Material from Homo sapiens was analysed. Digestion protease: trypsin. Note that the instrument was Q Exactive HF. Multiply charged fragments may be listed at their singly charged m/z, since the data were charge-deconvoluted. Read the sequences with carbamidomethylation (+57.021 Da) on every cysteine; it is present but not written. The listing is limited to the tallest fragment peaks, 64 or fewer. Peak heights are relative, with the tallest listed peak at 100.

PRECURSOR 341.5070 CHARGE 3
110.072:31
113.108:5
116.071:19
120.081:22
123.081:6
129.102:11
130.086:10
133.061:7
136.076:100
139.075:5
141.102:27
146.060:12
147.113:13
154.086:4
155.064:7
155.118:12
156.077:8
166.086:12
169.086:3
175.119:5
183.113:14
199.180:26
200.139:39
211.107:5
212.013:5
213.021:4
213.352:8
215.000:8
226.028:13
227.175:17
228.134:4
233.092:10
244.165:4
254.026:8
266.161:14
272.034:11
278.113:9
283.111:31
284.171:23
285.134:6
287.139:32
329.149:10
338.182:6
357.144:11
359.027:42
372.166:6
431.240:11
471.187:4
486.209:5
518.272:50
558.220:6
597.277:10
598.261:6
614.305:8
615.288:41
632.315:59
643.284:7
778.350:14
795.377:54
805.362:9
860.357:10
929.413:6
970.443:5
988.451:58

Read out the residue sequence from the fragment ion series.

Precursor: m/z 341.5070; charge: 3+; neutral mass: 1021.499 Da.

y series from the C-terminal end, starting value H2O + H+ (19.018):
y1 147.113: +128.095 = K
y2 284.171: +137.058 = H
y3 431.240: +147.069 = F
y4 518.272: +87.032 = S
y5 632.315: +114.043 = N
y6 795.377: +163.062 = Y
Delta (MH+ - last y): 227.13 = perhaps A + R, or L/I + N, or Q + V (order unknown)

Together the steps give <gap 227.13>YNSFHK, with each open stretch written as its mass.

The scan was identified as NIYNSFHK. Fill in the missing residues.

NI weighs 227.127, for the gap of 227.13.
The peptide's calculated mass is 1021.498 Da.

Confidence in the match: 0.99
What each peak is:
110.07,immonium H
120.08,immonium F
129.10,y1-18
130.09,y1-17
136.08,immonium Y
147.11,y1
200.14,a2
211.11,b2-17
228.13,b2
266.16,y2-18
278.11,internal YN
284.17,y2
285.13,internal FH
372.17,internal SFH
431.24,y3
486.21,internal NSFH
518.27,y4
614.31,y5-18
615.29,y5-17
632.32,y5
778.35,y6-17
795.38,y6